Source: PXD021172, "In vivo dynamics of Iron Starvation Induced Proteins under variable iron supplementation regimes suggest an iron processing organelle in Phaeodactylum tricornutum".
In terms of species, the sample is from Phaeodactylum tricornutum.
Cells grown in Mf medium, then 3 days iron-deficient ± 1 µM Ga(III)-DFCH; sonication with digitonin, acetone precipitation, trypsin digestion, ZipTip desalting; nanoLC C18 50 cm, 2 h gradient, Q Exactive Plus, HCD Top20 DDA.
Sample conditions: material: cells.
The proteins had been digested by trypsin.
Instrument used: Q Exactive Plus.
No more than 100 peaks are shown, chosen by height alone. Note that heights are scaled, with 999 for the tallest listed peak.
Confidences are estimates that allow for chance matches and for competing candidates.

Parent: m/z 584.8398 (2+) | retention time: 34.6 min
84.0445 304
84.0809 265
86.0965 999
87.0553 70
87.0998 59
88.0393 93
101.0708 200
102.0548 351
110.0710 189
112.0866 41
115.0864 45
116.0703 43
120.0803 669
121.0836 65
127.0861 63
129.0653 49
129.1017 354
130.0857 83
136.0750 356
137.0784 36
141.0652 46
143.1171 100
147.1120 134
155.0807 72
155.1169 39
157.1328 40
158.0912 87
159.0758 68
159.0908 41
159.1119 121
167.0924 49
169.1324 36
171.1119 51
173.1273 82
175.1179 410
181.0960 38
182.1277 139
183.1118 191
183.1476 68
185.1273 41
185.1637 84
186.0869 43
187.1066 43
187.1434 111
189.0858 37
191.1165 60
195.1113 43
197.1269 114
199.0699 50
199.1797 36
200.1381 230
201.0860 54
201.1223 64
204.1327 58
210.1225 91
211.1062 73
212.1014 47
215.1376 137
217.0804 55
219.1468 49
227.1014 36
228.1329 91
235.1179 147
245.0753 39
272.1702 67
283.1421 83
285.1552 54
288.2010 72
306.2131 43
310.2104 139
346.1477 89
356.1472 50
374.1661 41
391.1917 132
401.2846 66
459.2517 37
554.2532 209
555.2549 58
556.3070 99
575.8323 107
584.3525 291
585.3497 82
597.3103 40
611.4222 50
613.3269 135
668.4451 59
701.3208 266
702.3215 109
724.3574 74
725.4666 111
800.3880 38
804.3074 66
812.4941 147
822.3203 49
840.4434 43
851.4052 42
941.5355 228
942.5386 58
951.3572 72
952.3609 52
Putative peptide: QVESGGPIIIR [0.99]
Precursor error: +3.3 ppm | Intensity explained: 35% | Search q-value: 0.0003 | Protein match: histone acetyltransferase (PTTT1_LOCUS10615, A0A8J9X2G5) | Residues the ladder does not order: Q1-V2, P7-I8
Fragment annotation:
84.0445  Imm-E-H2O
86.0965  Imm-L/I
87.0998  Imm-L/I M+1
101.0708  a1
102.0548  Imm-E
112.0866  Imm-R-NH3
158.0912  y1-NH3
175.1179  y1
200.1381  a2
210.1225  b2-H2O
211.1062  b2-NH3
212.1014  GGP internal
228.1329  b2
288.2010  y2
306.2131  y5++
401.2846  y3
575.8323  parent-H2O++
611.4222  y5
668.4451  y6
725.4666  y7
812.4941  y8
941.5355  y9
942.5386  y9 M+1
Further peaks fit a co-eluting peptide: HPEEVDDEVFYSER [z=3] - b2 235.1179, y3 391.1917, y4 554.2532, y5 701.3208, y6 800.3880, b7 822.3203, b8 951.3572